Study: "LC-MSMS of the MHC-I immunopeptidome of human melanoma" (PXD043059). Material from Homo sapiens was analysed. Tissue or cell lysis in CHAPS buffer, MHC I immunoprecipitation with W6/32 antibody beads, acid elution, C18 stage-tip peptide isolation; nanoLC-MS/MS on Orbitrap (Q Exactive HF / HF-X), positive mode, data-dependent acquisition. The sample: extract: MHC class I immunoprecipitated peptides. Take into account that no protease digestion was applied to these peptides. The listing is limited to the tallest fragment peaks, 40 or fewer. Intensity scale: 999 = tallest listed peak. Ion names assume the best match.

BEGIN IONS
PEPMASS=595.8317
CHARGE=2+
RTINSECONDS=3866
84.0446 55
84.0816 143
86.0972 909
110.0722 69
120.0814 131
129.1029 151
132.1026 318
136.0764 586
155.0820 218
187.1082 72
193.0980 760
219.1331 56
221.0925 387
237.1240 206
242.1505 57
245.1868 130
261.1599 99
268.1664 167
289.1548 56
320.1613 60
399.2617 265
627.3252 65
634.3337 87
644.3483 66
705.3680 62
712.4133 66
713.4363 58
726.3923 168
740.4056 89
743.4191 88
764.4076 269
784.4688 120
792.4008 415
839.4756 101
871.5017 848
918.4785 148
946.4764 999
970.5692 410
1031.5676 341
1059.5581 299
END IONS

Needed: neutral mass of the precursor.
In daltons, 1189.649, from (m/z − 1.00728) × 2.

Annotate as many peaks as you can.
y(1) at 132.1026; y(2) at 245.1868; y(4) at 399.2617; y(7) at 713.4363; y(8) at 784.4688; y(9) at 871.5017; y(10) at 970.5692; b(2) at 221.0925; b(3) at 320.1613; b(6) at 634.3337; b(7) at 705.3680; b(8) at 792.4008; b(10) at 946.4764; b(11) at 1059.5581; a(2) at 193.0980; a(8) at 764.4076; a(10) at 918.4785; a(11) at 1031.5676; internal PG at 155.0820; internal VS at 187.1082; internal PGL at 268.1664; immonium L/I at 86.0972; immonium Y at 136.0764

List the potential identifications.
GYVSARASPGLL
How sure: 99%

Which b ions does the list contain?
b2, b3, b6, b7, b8, b10 and b11.

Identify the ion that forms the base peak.
Identity of m/z 946.4764: b(10) - the first 10 residues (GYVSARASPG), charge 1+.

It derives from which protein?
Myocyte-specific enhancer factor 2D (MEF2D, Q14814), residues 224 to 235.